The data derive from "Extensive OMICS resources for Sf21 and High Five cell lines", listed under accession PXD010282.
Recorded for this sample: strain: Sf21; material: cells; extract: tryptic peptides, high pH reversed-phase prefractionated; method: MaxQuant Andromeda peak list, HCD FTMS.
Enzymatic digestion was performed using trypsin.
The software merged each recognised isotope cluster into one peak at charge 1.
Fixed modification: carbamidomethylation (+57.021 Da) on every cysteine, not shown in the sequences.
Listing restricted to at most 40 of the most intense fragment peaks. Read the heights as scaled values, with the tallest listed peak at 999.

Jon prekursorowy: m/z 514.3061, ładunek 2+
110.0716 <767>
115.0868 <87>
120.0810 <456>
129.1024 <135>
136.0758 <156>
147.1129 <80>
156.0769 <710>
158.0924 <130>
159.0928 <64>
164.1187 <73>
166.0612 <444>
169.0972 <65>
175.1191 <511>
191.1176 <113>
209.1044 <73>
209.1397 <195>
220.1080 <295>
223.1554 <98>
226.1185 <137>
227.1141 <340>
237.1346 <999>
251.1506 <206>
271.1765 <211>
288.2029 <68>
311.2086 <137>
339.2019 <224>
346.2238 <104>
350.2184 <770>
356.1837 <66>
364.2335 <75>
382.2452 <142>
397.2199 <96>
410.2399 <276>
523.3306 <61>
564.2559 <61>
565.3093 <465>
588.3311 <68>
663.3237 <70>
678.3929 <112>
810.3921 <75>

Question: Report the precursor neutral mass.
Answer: M = (m/z − 1.00728) × 2 = 1026.598 Da.

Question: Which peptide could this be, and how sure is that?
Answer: VHLIPAGLAH (very strong)

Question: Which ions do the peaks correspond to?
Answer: 156.08 y1 | 227.11 y2 | 397.22 y4 | 565.31 y6 | 678.39 y7 | 237.13 b2 | 350.22 b3 | 209.10 y2-H2O | 209.14 a2 | 169.10 int(PA) | 223.16 int(HL-CO) | 226.12 int(PAG) | 251.15 int(HL) | 339.20 int(IPAG) | 364.23 int(HLI) | 410.24 int(PAGLA) | 110.07 immonium H

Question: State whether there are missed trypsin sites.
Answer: It has none.

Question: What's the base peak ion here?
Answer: The signal at m/z 237.1346 is annotated b2: the first 2 residues (VH), charge 1+.